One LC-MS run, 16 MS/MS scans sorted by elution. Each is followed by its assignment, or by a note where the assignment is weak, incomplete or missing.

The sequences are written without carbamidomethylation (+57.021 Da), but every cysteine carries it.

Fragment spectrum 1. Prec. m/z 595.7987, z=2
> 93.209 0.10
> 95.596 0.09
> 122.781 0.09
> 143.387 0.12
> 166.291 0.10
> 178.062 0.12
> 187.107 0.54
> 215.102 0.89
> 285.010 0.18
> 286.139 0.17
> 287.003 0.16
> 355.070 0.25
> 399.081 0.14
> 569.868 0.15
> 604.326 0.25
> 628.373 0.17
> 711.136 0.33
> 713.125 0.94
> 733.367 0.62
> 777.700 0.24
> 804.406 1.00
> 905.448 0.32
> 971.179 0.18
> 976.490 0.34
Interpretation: VDATAEASVAEK
Certainty: 90%
Close rivals: none found
Elemental formula: C49H83N13O21
Error: +0.2 ppm
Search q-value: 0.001
Source protein: Protein disulfide-isomerase (GSPATT00038399001, A0CHN0)
Protein's organism: Paramecium tetraurelia
Precursor neutral mass: 1189.583 Da
Interpreted peaks: {"187.11": "a2", "215.10": "b2", "286.14": "b3", "604.33": "y6", "733.37": "y7", "804.41": "y8", "905.45": "y9", "976.49": "y10"}

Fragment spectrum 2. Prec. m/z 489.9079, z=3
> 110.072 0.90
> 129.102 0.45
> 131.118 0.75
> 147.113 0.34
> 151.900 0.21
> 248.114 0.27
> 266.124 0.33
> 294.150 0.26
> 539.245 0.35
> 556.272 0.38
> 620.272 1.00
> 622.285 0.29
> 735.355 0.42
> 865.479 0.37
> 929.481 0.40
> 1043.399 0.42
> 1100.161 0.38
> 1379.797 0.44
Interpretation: LCGAHPVIPNDM(ox)K
Certainty: 90%
Close rivals: none found
Elemental formula: C62H102N18O19S2
Error: +0.6 ppm
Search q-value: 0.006
Precursor neutral mass: 1466.702 Da
Interpreted peaks: {"110.07": "immonium H", "129.10": "y1-H2O", "147.11": "y1", "266.12": "internal-GAH", "294.15": "y2", "539.25": "b5", "556.27": "y5-CH4SO", "620.27": "y5", "735.36": "b7", "865.48": "y8-CH4SO", "929.48": "y8"}

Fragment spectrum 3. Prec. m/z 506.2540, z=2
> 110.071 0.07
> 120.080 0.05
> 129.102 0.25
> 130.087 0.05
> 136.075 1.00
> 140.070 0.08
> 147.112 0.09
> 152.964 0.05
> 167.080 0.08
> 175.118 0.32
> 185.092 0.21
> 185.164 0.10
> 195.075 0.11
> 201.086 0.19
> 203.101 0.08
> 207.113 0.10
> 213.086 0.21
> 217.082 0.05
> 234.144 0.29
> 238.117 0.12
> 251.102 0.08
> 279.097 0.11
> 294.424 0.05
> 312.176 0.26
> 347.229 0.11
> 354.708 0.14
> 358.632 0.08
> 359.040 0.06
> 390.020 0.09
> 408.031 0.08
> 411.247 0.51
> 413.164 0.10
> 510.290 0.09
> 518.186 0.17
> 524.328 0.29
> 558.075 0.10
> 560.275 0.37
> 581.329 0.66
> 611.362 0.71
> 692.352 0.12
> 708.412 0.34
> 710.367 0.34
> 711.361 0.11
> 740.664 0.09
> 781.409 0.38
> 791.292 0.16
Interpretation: ETAEAYLSK
Certainty: 99%
Close rivals: none found
Elemental formula: C44H70N10O17
Error: +1.4 ppm
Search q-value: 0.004
Source protein: Chromosome undetermined scaffold_33, whole genome shotgun sequence (Hsp70Pt01, Q3SD87)
Protein's organism: Paramecium tetraurelia
Precursor neutral mass: 1010.493 Da
Interpreted peaks: {"129.10": "y1-H2O", "130.09": "y1-NH3", "136.08": "immonium Y", "147.11": "y1", "203.10": "a2", "213.09": "b2-H2O", "234.14": "y2", "347.23": "y3", "413.16": "b4-H2O", "510.29": "y4", "581.33": "y5", "692.35": "y6-H2O", "710.37": "y6", "781.41": "y7"}

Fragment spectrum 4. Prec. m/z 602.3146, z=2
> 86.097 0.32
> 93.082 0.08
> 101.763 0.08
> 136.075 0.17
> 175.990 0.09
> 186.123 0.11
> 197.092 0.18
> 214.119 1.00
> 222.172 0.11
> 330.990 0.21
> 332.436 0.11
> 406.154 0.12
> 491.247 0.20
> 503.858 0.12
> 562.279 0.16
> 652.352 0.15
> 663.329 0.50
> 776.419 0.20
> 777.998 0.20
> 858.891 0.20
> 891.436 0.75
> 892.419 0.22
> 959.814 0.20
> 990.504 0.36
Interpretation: VNVDLTATNEK
Certainty: 99%
Close rivals: none found
Elemental formula: C50H86N14O20
Error: +0.3 ppm
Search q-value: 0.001
Precursor neutral mass: 1202.615 Da
Interpreted peaks: {"86.10": "immonium L/I", "186.12": "a2", "197.09": "b2-NH3", "214.12": "b2", "491.25": "y4", "562.28": "y5", "663.33": "y6", "776.42": "y7", "891.44": "y8", "990.50": "y9"}

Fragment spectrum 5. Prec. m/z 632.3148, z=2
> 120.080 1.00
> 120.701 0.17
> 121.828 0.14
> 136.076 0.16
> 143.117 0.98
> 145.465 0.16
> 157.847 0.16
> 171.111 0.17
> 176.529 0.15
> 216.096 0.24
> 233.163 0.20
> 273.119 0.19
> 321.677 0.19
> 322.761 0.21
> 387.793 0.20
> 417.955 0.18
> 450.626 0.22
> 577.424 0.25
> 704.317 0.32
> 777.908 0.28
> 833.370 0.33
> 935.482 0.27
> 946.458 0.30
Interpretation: AVFLEENANEK
Certainty: 90%
Close rivals: none found
Elemental formula: C55H86N14O20
Error: +0.6 ppm
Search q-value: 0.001
Source protein: Ubiquitin-like domain-containing protein (GSPATT00008078001, A0CL64)
Protein's organism: Paramecium tetraurelia
Precursor neutral mass: 1262.615 Da
Interpreted peaks: {"120.08": "immonium F", "143.12": "a2", "171.11": "b2", "704.32": "y6", "833.37": "y7", "946.46": "y8"}

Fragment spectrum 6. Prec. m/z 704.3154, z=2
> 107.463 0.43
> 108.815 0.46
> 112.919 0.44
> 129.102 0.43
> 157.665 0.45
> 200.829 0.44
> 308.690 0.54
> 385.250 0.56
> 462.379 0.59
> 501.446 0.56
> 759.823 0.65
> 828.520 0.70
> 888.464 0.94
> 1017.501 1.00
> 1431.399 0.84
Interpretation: NEM(ox)ECLETPLR
Certainty: 90%
Close rivals: none found
Elemental formula: C56H94N16O22S2
Error: -0.5 ppm
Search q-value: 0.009
Precursor neutral mass: 1406.616 Da
Interpreted peaks: {"385.25": "y3", "888.46": "y7", "1017.50": "y8"}

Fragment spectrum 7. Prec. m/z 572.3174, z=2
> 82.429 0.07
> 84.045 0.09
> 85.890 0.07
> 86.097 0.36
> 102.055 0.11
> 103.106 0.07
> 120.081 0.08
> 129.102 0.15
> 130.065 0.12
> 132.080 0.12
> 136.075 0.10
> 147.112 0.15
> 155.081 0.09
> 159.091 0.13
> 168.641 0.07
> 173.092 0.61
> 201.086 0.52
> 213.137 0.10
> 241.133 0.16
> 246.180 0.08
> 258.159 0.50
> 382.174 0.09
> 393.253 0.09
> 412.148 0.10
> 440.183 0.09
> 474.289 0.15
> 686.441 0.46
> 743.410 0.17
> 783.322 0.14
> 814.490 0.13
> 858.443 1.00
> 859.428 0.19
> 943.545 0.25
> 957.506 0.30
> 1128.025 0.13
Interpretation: AEEQIVEVVK
Certainty: 99%
Close rivals: none found
Elemental formula: C50H86N12O18
Error: +1.7 ppm
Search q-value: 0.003
Source protein: Major vault protein (GSPATT00038537001, A0CI16)
Protein's organism: Paramecium tetraurelia
Precursor neutral mass: 1142.620 Da
Interpreted peaks: {"84.05": "immonium E-H2O", "86.10": "immonium L/I", "102.06": "immonium E", "129.10": "y1-H2O", "147.11": "y1", "173.09": "a2", "201.09": "b2", "246.18": "y2", "474.29": "y4", "686.44": "y6", "814.49": "y7", "943.55": "y8"}

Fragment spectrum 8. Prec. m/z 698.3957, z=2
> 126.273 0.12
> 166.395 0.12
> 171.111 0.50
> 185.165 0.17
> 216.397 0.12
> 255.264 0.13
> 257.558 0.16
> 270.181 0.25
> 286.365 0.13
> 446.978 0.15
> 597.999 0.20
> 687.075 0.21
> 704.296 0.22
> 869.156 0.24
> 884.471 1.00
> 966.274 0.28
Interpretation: AVVLEGPGQEAVVK
Certainty: 60%
Close rivals: none found
Precursor neutral mass: 1394.777 Da
Interpreted peaks: {"171.11": "b2", "270.18": "b3", "884.47": "y9"}

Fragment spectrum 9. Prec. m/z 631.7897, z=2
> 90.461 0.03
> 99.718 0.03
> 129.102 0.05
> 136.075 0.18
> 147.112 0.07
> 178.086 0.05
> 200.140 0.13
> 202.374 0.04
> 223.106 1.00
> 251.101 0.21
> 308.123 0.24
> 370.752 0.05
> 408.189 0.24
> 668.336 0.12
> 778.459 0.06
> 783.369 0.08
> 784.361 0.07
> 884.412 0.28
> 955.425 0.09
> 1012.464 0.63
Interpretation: SYGATDFICTK
Certainty: 99%
Close rivals: none found
Elemental formula: C55H83N13O19S
Error: -0.0 ppm
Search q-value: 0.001
Source protein: Enoyl reductase (ER) domain-containing protein (GSPATT00037594001, A0CEE0)
Protein's organism: Paramecium tetraurelia
Precursor neutral mass: 1261.565 Da
Interpreted peaks: {"129.10": "y1-H2O", "136.08": "immonium Y", "147.11": "y1", "223.11": "a2", "251.10": "b2", "308.12": "b3", "408.19": "y3", "668.34": "y5", "783.37": "y6", "884.41": "y7", "1012.46": "y9"}

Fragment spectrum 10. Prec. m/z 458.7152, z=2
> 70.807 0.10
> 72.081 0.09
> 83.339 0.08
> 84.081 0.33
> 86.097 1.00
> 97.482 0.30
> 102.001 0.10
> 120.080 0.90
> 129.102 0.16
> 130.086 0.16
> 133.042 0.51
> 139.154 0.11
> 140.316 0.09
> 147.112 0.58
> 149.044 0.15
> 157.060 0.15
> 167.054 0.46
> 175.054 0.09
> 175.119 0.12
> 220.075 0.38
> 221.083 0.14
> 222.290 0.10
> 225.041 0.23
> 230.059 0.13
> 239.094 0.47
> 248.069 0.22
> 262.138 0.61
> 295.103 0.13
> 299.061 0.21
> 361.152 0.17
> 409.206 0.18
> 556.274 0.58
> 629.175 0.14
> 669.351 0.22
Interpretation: CSIFFDK
Certainty: 99%
Close rivals: none found
Elemental formula: C42H61N9O12S
Error: -0.2 ppm
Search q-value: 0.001
Precursor neutral mass: 915.416 Da
Interpreted peaks: {"84.08": "immonium K-NH3", "86.10": "immonium L/I", "120.08": "immonium F", "129.10": "y1-H2O", "130.09": "y1-NH3", "133.04": "a1", "147.11": "y1", "220.08": "a2", "230.06": "b2-H2O", "248.07": "b2", "262.14": "y2", "361.15": "b3", "409.21": "y3", "556.27": "y4", "669.35": "y5"}

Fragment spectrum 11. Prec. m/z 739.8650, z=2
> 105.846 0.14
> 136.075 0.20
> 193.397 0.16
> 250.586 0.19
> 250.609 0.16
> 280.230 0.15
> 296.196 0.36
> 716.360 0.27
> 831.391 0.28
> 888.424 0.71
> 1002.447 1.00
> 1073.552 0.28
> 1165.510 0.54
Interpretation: LSLYNGDLNAENR
Certainty: 90%
Close rivals: none found
Elemental formula: C62H99N19O23
Error: -0.5 ppm
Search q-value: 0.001
Source protein: Uncharacterized protein (GSPATT00004234001, A0BC73)
Protein's organism: Paramecium tetraurelia
Precursor neutral mass: 1477.715 Da
Interpreted peaks: {"136.08": "immonium Y", "296.20": "b3-H2O", "716.36": "y6", "831.39": "y7", "1002.45": "y9", "1165.51": "y10"}

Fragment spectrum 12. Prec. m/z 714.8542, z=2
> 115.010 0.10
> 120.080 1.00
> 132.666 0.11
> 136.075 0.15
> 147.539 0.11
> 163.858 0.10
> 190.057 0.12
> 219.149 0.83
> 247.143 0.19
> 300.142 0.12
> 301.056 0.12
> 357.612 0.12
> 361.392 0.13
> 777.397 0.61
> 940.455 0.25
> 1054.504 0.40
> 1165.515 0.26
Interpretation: FVQNYSIDSIDK
Certainty: 90%
Close rivals: none found
Elemental formula: C64H97N15O22
Error: +0.4 ppm
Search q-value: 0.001
Source protein: MmgE/PrpD N-terminal domain-containing protein (GSPATT00029767001, A0BKR9)
Protein's organism: Paramecium tetraurelia
Precursor neutral mass: 1427.694 Da
Interpreted peaks: {"120.08": "immonium F", "136.08": "immonium Y", "219.15": "a2", "247.14": "b2", "777.40": "y7", "940.46": "y8", "1054.50": "b9", "1165.52": "y10-NH3"}

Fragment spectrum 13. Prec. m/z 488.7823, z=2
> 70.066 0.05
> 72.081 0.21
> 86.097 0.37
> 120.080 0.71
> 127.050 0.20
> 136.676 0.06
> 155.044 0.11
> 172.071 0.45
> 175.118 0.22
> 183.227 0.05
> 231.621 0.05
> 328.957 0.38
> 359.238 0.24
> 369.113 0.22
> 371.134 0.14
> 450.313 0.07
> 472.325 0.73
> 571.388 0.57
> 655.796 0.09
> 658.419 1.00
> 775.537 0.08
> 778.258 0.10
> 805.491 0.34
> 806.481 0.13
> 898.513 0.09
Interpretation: GNFSVIALR
Certainty: 99%
Close rivals: none found
Elemental formula: C44H73N13O12
Error: -0.1 ppm
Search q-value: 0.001
Source protein: Uncharacterized mitochondrial protein ORF15 (P15616)
Protein's organism: Paramecium tetraurelia
Precursor neutral mass: 975.550 Da
Interpreted peaks: {"72.08": "immonium V", "86.10": "immonium L/I", "120.08": "immonium F", "155.04": "b2-NH3", "172.07": "b2", "175.12": "y1", "359.24": "y3", "472.33": "y4", "571.39": "y5", "658.42": "y6", "805.49": "y7"}

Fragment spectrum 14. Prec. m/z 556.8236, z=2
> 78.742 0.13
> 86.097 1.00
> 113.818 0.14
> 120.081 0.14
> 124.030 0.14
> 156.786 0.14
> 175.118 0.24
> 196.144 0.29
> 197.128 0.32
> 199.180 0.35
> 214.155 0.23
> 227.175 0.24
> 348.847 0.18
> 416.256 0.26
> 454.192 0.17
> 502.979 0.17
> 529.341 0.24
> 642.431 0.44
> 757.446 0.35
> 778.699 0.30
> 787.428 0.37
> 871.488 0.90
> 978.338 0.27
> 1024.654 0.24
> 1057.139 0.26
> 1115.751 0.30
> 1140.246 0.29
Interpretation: QINDLLQIR
Certainty: 99%
Close rivals: none found
Elemental formula: C48H85N15O15
Error: -2.1 ppm
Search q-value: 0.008
Source protein: Rieske domain-containing protein (GSPATT00006516001, A0C5F0)
Protein's organism: Paramecium tetraurelia
Precursor neutral mass: 1111.633 Da
Interpreted peaks: {"86.10": "immonium L/I", "175.12": "y1", "199.18": "internal-LL-CO", "214.16": "a2", "227.18": "internal-LL", "416.26": "y3", "454.19": "b4-NH3", "529.34": "y4", "642.43": "y5", "757.45": "y6", "871.49": "y7"}

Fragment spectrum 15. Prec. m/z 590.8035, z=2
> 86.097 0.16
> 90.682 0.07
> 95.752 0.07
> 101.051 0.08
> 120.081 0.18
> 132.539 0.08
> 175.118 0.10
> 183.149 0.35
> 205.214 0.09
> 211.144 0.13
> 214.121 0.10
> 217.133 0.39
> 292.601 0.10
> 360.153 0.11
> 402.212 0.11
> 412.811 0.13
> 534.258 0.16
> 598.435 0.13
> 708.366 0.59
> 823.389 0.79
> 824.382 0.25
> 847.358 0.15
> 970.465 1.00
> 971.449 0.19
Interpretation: LPFDTSTPFR
Certainty: 99%
Close rivals: none found
Elemental formula: C55H81N13O16
Error: +0.0 ppm
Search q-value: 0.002
Source protein: Uncharacterized protein (GSPATT00021509001, A0DXW8)
Protein's organism: Paramecium tetraurelia
Precursor neutral mass: 1179.592 Da
Interpreted peaks: {"86.10": "immonium L/I", "120.08": "immonium F", "175.12": "y1", "183.15": "a2", "211.14": "b2", "360.15": "internal-PFD", "402.21": "y3-NH3", "534.26": "y9 2+", "708.37": "y6", "823.39": "y7", "970.47": "y8"}

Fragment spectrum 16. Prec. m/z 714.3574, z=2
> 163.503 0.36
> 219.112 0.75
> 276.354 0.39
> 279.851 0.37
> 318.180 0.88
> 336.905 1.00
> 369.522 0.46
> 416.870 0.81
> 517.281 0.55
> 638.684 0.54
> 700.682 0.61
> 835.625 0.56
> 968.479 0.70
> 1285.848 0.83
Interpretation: AFVAFIM(ox)DPICK
Certainty: 90%
Close rivals: none found
Elemental formula: C66H102N14O17S2
Error: +1.0 ppm
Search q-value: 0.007
Precursor neutral mass: 1426.700 Da
Interpreted peaks: {"219.11": "b2", "318.18": "b3", "517.28": "y4"}

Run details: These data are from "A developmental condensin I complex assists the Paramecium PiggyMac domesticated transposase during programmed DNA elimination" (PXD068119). Origin (species): Paramecium tetraurelia. The digest was prepared with trypsin. Which instrument? timsTOF Pro 2.